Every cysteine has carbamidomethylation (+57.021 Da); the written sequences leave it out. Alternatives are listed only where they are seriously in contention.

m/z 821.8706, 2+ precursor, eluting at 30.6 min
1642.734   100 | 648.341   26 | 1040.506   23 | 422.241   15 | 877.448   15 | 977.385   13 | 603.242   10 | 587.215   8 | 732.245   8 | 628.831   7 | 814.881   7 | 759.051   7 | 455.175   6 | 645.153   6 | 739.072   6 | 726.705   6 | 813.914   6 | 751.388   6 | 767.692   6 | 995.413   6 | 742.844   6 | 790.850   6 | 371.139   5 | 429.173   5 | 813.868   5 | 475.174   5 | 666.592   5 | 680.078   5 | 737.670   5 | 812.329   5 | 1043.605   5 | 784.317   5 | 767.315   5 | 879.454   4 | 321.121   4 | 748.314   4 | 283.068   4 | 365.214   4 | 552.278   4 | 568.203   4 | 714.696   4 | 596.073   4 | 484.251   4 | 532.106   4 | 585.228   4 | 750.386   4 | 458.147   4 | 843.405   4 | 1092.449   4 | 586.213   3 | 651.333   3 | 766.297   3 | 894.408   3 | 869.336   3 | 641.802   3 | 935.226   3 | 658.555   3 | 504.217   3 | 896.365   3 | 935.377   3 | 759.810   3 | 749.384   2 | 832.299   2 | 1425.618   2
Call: TGDSNQYQTPEGFAK (prob. 99%)
Theoretical neutral mass: 1641.7271 Da
Intensity explained: 54%
Backbone bonds with an ion: 11 of 14
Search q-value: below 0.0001
From protein: Peptidase S45, penicillin amidase (Fjoh_0502, A5FMN7)
Measured neutral mass: 1641.727 Da
Residues the ladder does not order: T1-G2, D3-S4, A14-K15
Labelled peaks:
mz,ion
1642.734,precursor
648.341,y6
1040.506,y9
422.241,y4
877.448,y8
977.385,b9-H2O
603.242,b6
995.413,b9
742.844,y13^2+
475.174,b5
365.214,y3
585.228,b6-H2O
458.147,b5-NH3
1092.449,b10
586.213,b6-NH3
766.297,b7
641.802,y11^2+
749.384,y7
1425.618,b13

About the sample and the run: Source species: Flavobacterium johnsoniae. Recorded for this sample: medium: CYE medium. Proteolytic enzyme: trypsin. Acquisition instrument: timsTOF Pro.